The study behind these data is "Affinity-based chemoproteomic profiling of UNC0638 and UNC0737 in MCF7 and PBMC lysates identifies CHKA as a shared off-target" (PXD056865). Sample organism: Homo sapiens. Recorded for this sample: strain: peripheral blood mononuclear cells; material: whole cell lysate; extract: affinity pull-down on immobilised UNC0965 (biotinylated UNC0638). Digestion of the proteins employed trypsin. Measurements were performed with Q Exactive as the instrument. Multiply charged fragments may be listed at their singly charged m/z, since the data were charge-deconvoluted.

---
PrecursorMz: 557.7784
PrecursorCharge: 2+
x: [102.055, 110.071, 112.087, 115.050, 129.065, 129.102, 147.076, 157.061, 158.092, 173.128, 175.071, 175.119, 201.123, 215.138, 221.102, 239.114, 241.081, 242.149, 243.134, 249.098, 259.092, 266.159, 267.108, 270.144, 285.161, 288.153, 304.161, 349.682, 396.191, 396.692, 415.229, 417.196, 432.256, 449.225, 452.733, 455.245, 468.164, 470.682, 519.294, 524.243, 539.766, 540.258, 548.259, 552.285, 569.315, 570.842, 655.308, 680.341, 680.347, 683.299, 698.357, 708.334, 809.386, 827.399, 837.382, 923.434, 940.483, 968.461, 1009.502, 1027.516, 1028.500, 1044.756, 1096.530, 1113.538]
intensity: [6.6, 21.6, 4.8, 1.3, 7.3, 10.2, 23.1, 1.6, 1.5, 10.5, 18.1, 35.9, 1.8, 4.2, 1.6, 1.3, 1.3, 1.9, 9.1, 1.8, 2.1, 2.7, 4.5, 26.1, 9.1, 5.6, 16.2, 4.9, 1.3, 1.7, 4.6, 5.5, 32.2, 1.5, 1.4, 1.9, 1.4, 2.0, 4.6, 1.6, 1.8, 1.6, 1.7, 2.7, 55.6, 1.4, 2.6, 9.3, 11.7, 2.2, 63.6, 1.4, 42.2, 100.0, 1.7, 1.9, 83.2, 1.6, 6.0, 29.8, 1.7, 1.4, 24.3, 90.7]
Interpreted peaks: {"175.119": "y1", "304.161": "y2", "432.256": "y3", "569.315": "y4", "285.161": "y4(2+)", "698.357": "y5", "349.682": "y5(2+)", "827.399": "y6", "940.483": "y7", "1027.516": "y8", "175.071": "b2", "288.153": "b3", "417.196": "b4", "683.299": "b6", "158.092": "y1-17", "415.229": "y3-17", "552.285": "y4-17", "680.347": "y5-18", "809.386": "y6-18", "1009.502": "y8-18", "157.061": "b2-18", "270.144": "b3-18", "147.076": "a2", "655.308": "a6", "173.128": "int. SL-28", "201.123": "int. SL", "215.138": "int. LE-28", "239.114": "int. EH-28", "241.081": "int. EE-18", "243.134": "int. LE", "249.098": "int. EH-18", "259.092": "int. EE", "266.159": "int. HK", "267.108": "int. EH", "524.243": "int. EEHK", "102.055": "immonium E", "110.071": "immonium H", "112.087": "immonium R-17"}
Candidate: SSLEEHKER
Confidence in the match: 0.99
Lower-ranked matches: none in contention
Chemical formula: C45H75N15O18; Monoisotopic mass: 1113.5415 Da; Precursor mass error: +0.7 ppm; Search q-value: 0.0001; Precursor neutral mass: 1113.542 Da; Order not fixed by the main ion series: none